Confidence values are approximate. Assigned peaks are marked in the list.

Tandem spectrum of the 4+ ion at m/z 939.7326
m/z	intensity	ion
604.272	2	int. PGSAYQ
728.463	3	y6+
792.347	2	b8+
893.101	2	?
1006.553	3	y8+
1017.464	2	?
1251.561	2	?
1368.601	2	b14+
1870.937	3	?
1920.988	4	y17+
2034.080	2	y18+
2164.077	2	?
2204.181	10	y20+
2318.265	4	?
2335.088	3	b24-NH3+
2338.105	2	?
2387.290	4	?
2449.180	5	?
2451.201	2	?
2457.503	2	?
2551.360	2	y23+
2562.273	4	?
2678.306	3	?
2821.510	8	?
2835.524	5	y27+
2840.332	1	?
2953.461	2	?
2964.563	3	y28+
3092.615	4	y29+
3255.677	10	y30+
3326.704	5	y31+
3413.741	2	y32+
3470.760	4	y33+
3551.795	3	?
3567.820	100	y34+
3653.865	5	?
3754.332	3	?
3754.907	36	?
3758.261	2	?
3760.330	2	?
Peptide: TSPGSAYQEGGGLYALGLIHANHGGDIIDYLLNQLK
Assignment confidence: good
Alternative assignments: none close
Modified residues: none | Calculated monoisotopic mass: 3754.8955 Da | Error: +1.5 ppm | Bond coverage: 15 of 35 | Source protein: 26S proteasome non-ATPase regulatory subunit 1 (Psmd1, Q3TXS7) | Protein's organism: Mus musculus | Precursor neutral mass: 3754.901 Da | Termini: one end was not made by the enzyme | Order taken from the database: T1-S2, G10-L13, A15-L16, G17-L18, H20-I28, D29-Y30, L31-K36

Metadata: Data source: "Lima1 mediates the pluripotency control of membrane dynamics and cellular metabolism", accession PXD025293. Taxon: Mus musculus. Conditions of this sample: treatment: proximity-dependent biotinylation of Lima1 interactors; extract: anti-biotin antibody enrichment of biotinylated peptides. Protease used: trypsin. Spectra were acquired on timsTOF Pro. Multiply charged fragments may be listed at their singly charged m/z, since the data were charge-deconvoluted.